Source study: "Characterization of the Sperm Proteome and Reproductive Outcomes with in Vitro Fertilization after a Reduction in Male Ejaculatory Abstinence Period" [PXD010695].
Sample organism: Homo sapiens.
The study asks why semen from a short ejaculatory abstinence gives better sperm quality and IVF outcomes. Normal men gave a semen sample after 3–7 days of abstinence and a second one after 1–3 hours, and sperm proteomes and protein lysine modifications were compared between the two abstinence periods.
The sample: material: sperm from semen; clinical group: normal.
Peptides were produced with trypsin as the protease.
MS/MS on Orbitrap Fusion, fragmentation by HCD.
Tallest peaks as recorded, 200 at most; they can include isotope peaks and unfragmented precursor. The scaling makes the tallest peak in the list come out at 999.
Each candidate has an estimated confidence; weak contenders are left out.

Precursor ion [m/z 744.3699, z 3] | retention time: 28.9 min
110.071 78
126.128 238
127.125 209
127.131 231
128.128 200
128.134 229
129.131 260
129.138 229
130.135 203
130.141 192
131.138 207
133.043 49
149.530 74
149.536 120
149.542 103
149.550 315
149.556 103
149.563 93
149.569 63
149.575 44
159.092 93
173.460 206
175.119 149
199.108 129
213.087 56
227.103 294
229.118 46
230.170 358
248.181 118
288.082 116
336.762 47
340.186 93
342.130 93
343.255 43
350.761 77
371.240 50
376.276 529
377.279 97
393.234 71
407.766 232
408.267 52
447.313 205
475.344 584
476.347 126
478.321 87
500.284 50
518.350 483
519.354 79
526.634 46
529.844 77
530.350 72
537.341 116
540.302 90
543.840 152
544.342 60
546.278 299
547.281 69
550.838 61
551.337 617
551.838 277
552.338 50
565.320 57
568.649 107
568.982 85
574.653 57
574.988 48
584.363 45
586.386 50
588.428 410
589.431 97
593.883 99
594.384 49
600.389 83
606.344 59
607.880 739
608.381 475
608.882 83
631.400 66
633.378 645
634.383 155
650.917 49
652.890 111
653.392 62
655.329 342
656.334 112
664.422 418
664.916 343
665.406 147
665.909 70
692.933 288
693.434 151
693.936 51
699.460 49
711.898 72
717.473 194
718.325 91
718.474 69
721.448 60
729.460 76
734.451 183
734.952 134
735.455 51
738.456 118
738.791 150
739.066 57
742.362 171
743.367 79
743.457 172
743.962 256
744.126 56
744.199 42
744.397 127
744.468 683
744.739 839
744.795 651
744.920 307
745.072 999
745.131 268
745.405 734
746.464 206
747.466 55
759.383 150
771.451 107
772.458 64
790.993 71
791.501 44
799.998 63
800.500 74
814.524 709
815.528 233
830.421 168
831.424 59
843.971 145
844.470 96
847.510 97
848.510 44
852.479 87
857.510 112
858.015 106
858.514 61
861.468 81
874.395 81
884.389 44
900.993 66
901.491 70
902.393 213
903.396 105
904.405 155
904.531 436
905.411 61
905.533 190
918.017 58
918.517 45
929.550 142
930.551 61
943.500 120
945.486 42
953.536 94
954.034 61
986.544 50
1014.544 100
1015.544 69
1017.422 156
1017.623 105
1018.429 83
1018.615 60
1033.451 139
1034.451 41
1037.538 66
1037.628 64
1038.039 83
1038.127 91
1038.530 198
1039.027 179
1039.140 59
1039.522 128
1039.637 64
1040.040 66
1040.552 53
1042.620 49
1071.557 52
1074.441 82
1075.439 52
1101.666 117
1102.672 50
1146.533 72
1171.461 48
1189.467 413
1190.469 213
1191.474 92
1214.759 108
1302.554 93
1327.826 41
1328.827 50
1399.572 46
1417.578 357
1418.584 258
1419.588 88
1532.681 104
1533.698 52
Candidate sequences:
- (tmt)-YFDSC(cam)N(deam)GDLDPEIVK(tmt) (0.99)
Modifications: a TMT 6/10/11-plex tag on the N-terminus, carbamidomethylation on C5, deamidation on N6 and a TMT 6/10/11-plex tag on K15
Chemical formula: C93[13C]8H153N19[15N]2O33S
Monoisotopic mass: 2230.0869 Da
Mass error: +0.4 ppm
Matched intensity: 31%
Bonds covered: 14 of 14
From protein: Cyclin-dependent kinase 5 (CDK5, Q00535)
Location: 90-104
Taxon: Homo sapiens
Measured neutral mass: 2230.088 Da
Residues whose order the peaks leave open: none
Interpreted peaks: 126.128 [tag reporter], 127.125 [tag reporter], 127.131 [tag reporter], 128.128 [tag reporter], 128.134 [tag reporter], 129.131 [tag reporter], 129.138 [tag reporter], 130.135 [tag reporter], 130.141 [tag reporter], 131.138 [tag reporter], 133.043 [imm(C(cam))], 230.170 [whole tag], 288.082 [int N(deam)GD], 340.186 [int PEI], 342.130 [int DPE], 376.276 [y1], 377.279 [y1 M+1], 393.234 [b1], 407.766 [y5++], 408.267 [y5++ M+1], 475.344 [y2], 476.347 [y2 M+1], 540.302 [b2], 588.428 [y3], 589.431 [y3 M+1], 655.329 [b3], 656.334 [b3 M+1], 699.460 [y4-H2O], 717.473 [y4], 718.474 [y4 M+1], 742.362 [b4], 743.367 [b4 M+1], 814.524 [y5], 815.528 [y5 M+1], 874.395 [a5], 884.389 [b5-H2O], 902.393 [b5], 903.396 [b5 M+1], 929.550 [y6], 930.551 [y6 M+1], 1017.422 [b6], 1018.429 [b6 M+1], 1074.441 [b7], 1075.439 [b7 M+1], 1171.461 [b8-H2O], 1189.467 [b8], 1190.469 [b8 M+1], 1191.474 [b8 M+2], 1302.554 [b9], 1399.572 [b10-H2O], 1417.578 [b10], 1418.584 [b10 M+1], 1419.588 [b10 M+2]